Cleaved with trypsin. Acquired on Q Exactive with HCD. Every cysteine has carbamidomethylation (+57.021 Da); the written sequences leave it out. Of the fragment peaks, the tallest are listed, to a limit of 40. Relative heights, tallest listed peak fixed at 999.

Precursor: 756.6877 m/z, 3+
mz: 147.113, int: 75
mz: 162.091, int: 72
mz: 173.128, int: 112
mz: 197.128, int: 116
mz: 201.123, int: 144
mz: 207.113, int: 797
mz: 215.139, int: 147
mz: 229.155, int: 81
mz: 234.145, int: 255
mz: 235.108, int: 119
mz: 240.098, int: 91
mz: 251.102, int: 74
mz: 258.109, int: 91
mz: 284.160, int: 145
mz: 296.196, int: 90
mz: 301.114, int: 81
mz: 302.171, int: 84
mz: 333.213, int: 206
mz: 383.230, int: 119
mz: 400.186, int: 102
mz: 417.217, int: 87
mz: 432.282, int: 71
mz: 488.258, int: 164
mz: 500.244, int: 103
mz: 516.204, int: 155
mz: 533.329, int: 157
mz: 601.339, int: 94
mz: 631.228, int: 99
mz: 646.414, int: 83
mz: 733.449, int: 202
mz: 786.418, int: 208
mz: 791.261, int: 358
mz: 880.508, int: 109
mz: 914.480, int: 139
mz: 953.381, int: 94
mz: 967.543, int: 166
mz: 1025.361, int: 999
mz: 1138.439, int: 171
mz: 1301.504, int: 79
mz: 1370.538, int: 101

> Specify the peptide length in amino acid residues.
19 amino acid residues.

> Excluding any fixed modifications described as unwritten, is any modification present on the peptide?
No, there is none to report.

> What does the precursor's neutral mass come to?
Mass (neutral) 2267.041 Da, computed as (m/z − 1.00728) × 3.

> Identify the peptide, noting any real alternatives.
SFCDDREDIYSFSLTVVSK (very strong)

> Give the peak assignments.
147.113 → y(1)
173.128 → SL-28 internal
197.128 → LT-18 internal
201.123 → SL internal
207.113 → a(2)
215.139 → LT internal
234.145 → y(2)
235.108 → b(2)
251.102 → YS internal
284.160 → SLT-18 internal
302.171 → SLT internal
333.213 → y(3)
432.282 → y(4)
516.204 → DDRE internal
533.329 → y(5)
646.414 → y(6)
733.449 → y(7)
880.508 → y(8)
967.543 → y(9)
1025.361 → b(8)
1138.439 → b(9)
1301.504 → b(10)
1370.538 → b(11)-18

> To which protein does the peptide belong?
Hydroxymethylglutaryl-CoA synthase (MMYC01_206397, A0A175W068), residues 48 to 66.

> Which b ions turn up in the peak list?
b2, b8, b9 and b10.